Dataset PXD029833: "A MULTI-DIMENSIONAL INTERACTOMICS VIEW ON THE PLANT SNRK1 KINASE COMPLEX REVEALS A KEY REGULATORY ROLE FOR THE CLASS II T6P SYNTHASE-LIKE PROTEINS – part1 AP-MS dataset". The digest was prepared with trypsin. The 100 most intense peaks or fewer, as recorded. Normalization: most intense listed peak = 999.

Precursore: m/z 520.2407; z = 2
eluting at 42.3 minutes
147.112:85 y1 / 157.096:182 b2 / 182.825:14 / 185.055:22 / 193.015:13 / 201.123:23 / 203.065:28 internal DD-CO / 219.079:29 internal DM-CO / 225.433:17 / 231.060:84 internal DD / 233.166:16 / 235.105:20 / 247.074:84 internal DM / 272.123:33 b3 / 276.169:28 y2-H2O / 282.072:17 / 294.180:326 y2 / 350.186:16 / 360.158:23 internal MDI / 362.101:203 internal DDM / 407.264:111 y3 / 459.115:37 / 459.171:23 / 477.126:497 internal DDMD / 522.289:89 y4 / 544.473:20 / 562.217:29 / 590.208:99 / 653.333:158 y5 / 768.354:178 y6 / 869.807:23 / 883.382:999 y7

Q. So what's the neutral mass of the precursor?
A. Applying (m/z − 1.00728) × 2 yields 1038.467 Da.

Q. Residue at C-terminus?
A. K, that is, lysine.

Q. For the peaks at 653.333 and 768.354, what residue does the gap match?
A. They sit 115.021 apart, and that matches aspartate (D) (residue mass 115.027).

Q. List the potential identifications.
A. GVDDMDIFK
Confidence: almost certain

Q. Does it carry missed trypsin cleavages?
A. No, none.

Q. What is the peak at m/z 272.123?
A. It is b3 at m/z 272.123: the first 3 residues (GVD), charge 1+.